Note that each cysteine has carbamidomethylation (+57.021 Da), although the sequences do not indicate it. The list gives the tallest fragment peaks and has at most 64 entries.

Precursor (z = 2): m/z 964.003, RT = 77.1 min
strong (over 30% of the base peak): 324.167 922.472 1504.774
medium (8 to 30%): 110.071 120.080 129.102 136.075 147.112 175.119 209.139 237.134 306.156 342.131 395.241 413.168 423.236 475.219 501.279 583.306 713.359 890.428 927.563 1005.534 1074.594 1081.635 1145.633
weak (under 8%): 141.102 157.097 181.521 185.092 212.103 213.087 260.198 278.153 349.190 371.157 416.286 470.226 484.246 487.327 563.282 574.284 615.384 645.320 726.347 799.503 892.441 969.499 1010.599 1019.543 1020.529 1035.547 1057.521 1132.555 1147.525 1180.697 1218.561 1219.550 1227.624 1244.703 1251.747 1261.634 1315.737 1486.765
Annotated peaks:
* 147.112 = y1
* 278.153 = y2
* 349.190 = y3
* 563.282 = y5
* 726.347 = y6
* 922.472 = y8
* 1035.547 = y9
* 1504.774 = y14
* 324.167 = b3
* 423.236 = b4
* 892.441 = b9
* 1005.534 = b10
* 129.102 = y1-H2O
* 1486.765 = y14-H2O
* 306.156 = b3-H2O
* 395.241 = a4
* 157.097 = PS-CO internal
* 185.092 = PS internal
* 209.139 = VH-CO internal
* 237.134 = VH internal
* 371.157 = PSGE internal
* 470.226 = PSGEV internal
* 475.219 = PVYD internal
* 574.284 = PVYDV internal
* 583.306 = PSGEVL internal
* 645.320 = PVYDVA internal
* 110.071 = immonium H
* 136.075 = immonium Y
Proposed peptide: SVHVPSGEVLPVYDVAMK
Estimated probability: 99%
Modified residues: none; Formula: C87H139N21O26S; Monoisotopic mass: 1925.9921 Da; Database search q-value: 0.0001; Source protein: aconitate hydratase (TGME49_226730, A0A125YJV5); Species: Toxoplasma gondii; Precursor neutral mass: 1925.991 Da

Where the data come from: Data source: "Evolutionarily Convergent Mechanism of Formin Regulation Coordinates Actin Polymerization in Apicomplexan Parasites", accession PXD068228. This sample is of Toxoplasma gondii ME49 origin. Recorded for this sample: strain: ME49; extract: in-gel tryptic digest. Digestion enzyme: trypsin. MS instrument: Orbitrap Eclipse.